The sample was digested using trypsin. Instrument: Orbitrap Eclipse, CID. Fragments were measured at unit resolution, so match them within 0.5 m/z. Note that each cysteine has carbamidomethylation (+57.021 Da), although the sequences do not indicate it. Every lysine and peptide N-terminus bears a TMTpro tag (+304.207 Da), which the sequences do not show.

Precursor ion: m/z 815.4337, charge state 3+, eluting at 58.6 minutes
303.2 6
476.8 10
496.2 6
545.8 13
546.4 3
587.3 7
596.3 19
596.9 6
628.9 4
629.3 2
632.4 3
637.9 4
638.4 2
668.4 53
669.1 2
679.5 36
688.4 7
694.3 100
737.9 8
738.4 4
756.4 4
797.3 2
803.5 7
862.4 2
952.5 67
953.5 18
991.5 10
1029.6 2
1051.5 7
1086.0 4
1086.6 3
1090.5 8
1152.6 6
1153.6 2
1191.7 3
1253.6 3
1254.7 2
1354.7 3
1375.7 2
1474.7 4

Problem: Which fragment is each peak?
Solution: 756.4 y6 | 952.5 y8 | 476.8 y8++ | 1051.5 y9 | 1152.6 y10 | 1253.6 y11 | 1354.7 y12 | 632.4 b3 | 862.4 b5 | 991.5 b6 | 1090.5 b7 | 545.8 b7++ | 1191.7 b8 | 596.3 b8++ | 1086.0 b17++ | 637.9 b9-H2O++ | 1375.7 b10-H2O | 688.4 b10-H2O++ | 1474.7 b11-H2O | 737.9 b11-H2O++ | 953.5 y8 iso1 | 1153.6 y10 iso1 | 1254.7 y11 iso1

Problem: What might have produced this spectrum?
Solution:
1. VVETEEVTTTVPVSHEEVR (99%)

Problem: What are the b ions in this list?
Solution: b3, b5, b6, b7, b8 and b17.

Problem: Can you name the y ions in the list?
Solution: y6, y8, y9, y10, y11 and y12.

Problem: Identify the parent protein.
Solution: PRC-barrel domain-containing protein (KY5_6535, A0A291QJC0), residues 203 to 221.